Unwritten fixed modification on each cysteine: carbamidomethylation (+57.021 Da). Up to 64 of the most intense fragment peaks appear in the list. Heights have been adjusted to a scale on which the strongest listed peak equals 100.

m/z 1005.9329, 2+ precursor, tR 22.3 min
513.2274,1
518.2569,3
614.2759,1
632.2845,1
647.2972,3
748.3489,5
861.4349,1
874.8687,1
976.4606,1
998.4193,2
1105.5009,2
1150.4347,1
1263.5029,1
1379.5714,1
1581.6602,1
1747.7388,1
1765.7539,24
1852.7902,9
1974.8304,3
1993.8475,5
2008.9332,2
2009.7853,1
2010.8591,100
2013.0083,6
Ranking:
* SASPSTTNCEDITENQEK, probability 0.99
Calculated monoisotopic mass: 2009.8484 Da; Precursor mass error: +1.4 ppm; Matched intensity: 89%; Protein's organism: Chryseobacterium nematophagum
Fragment assignments: 513.2274 -> b6-H2O, 518.2569 -> y4, 614.2759 -> b7-H2O, 632.2845 -> b7, 647.2972 -> y5, 748.3489 -> y6, 861.4349 -> y7, 874.8687 -> y15-NH3^2, 976.4606 -> y8, 1105.5009 -> y9, 1150.4347 -> b11, 1263.5029 -> b12, 1379.5714 -> y11, 1581.6602 -> y13, 1747.7388 -> y15-H2O, 1765.7539 -> y15, 1852.7902 -> y16, 2010.8591 -> precursor

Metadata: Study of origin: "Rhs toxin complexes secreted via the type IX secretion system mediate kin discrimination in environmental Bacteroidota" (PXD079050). The biological material was derived from Chryseobacterium nematophagum. The digest was prepared with trypsin. Instrument | timsTOF HT.